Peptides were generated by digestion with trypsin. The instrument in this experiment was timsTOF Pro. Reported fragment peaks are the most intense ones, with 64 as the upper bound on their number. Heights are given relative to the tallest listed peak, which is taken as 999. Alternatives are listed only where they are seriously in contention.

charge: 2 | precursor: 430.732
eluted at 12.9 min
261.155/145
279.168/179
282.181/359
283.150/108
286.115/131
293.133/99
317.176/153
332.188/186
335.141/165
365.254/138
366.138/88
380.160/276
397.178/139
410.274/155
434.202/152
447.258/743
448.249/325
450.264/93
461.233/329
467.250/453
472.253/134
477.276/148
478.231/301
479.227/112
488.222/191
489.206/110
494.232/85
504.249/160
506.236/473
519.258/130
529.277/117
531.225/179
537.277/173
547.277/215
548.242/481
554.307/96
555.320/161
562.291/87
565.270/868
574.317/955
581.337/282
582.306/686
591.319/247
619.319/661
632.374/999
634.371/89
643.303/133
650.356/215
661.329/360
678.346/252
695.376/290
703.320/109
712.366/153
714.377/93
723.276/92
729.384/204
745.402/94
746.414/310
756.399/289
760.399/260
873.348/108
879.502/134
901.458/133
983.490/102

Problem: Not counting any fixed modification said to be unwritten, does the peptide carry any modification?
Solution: No, none to report.

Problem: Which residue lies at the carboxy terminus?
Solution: It is phenylalanine (F).

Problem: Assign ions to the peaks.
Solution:
y2 +LF: 279.168
y4 +PA: 447.258
y6 +GK: 632.374
y7 +N: 746.414
b3 +NNG: 286.115
b6 +KPA: 582.306
b7 +L: 695.376
y7-NH3: 729.384
b4-NH3: 397.178
b5-NH3: 494.232
b6-NH3: 565.270
b7-NH3: 678.346
internal PAL: 282.181
internal KPAL: 410.274

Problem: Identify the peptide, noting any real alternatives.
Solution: NNGKPALF
Posterior probability: 0.99
Other candidates: none

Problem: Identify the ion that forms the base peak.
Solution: The signal at m/z 632.374 is annotated y6: the last 6 residues (GKPALF), charge 1+.

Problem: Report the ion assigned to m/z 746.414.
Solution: The ion y7 accounts for m/z 746.414: the last 7 residues (NGKPALF), charge 1+.

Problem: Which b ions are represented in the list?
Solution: b3, b6 and b7.